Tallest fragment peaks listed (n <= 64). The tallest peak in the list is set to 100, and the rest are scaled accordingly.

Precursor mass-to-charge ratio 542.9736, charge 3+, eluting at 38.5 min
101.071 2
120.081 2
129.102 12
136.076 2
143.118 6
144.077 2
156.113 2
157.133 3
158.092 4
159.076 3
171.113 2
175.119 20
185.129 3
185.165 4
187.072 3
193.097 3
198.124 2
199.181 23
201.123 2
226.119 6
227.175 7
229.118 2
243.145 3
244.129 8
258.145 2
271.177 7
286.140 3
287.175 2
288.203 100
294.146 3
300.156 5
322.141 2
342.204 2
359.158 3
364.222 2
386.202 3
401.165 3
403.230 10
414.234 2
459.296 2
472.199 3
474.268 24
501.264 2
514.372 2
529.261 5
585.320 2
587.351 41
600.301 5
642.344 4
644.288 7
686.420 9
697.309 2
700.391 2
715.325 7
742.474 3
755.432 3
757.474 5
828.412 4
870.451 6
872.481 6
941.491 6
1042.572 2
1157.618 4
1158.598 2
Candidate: IIDKN(deam)GIDAVLADLR (50%); or IIDKN(deam)GIDAVLADIR (50%)
The I/L forms fit the peaks equally well.
Labelled peaks, assuming the first:
101.071 2 unassigned
120.081 2 unassigned
129.102 12 unassigned
136.076 2 unassigned
143.118 6 internal-GI-CO
144.077 2 unassigned
156.113 2 unassigned
157.133 3 internal-LA-CO
158.092 4 y1-NH3
159.076 3 internal-DA-CO
171.113 2 internal-GI
175.119 20 y1
185.129 3 internal-LA
185.165 4 unassigned
187.072 3 internal-DA
193.097 3 unassigned
198.124 2 unassigned
199.181 23 a2
201.123 2 internal-ID-CO
226.119 6 unassigned
227.175 7 b2
229.118 2 internal-ID
243.145 3 unassigned
244.129 8 internal-DK
258.145 2 unassigned
271.177 7 y2-NH3
286.140 3 internal-N(deam)GI
287.175 2 unassigned
288.203 100 y2
294.146 3 unassigned
300.156 5 internal-IDA
322.141 2 unassigned
342.204 2 b3
359.158 3 internal-DKN(deam)
364.222 2 unassigned
386.202 3 y3-NH3
401.165 3 internal-N(deam)GID
403.230 10 y3
414.234 2 internal-KN(deam)GI
459.296 2 unassigned
472.199 3 unassigned
474.268 24 y4
501.264 2 unassigned
514.372 2 unassigned
529.261 5 unassigned
585.320 2 b5
587.351 41 y5
600.301 5 unassigned
642.344 4 b6
644.288 7 unassigned
686.420 9 y6
697.309 2 unassigned
700.391 2 unassigned
715.325 7 unassigned
742.474 3 unassigned
755.432 3 b7
757.474 5 unassigned
828.412 4 unassigned
870.451 6 b8
872.481 6 y8
941.491 6 b9
1042.572 2 unassigned
1157.618 4 y11
1158.598 2 unassigned

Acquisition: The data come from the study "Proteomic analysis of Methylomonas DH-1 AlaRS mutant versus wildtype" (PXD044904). Organism: Methylomonas sp. The sample: strain: DH-1; material: cells; medium: nitrate mineral salts medium with 20% methane. enzyme=trypsin. For these measurements the instrument was Q Exactive Plus and fragmentation was done by HCD.